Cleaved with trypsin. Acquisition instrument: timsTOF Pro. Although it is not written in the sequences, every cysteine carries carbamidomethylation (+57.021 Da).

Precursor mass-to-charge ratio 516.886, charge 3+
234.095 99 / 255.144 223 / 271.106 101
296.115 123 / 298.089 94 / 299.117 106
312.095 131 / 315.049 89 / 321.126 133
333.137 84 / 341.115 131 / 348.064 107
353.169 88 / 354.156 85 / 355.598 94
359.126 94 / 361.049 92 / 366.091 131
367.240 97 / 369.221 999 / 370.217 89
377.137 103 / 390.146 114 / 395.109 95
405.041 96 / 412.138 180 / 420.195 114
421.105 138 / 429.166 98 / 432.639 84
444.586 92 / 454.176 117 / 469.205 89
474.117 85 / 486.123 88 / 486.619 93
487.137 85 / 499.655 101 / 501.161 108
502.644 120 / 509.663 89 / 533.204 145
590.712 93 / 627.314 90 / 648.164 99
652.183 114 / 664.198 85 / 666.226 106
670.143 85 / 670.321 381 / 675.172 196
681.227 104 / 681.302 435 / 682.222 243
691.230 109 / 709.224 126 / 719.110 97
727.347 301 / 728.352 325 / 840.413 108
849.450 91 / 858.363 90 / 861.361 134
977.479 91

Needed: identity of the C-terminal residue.
Arginine, symbol R.

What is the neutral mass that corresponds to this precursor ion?
M = (m/z − 1.00728) × 3 = 1547.636 Da.

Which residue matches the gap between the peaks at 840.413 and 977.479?
Peak-to-peak difference 137.066; matches histidine (H), residue mass 137.059.

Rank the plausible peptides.
NCHCHIGWDPPR (secure)

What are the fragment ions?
[(255.14, "y(2)-NH3+"), (369.22, "y(3)+"), (395.11, "b(3)-NH3+"), (412.14, "b(3)+"), (533.20, "b(8)++"), (590.71, "b(9)++"), (670.32, "y(5)+"), (681.23, "a(5)+"), (709.22, "b(5)+"), (727.35, "y(6)+"), (840.41, "y(7)+"), (977.48, "y(8)+")]

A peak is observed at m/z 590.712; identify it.
For m/z 590.712, the assignment is b(9)++: the first 9 residues (NCHCHIGWD), charge 2+.

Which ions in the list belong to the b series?
b3, b5, b8 and b9.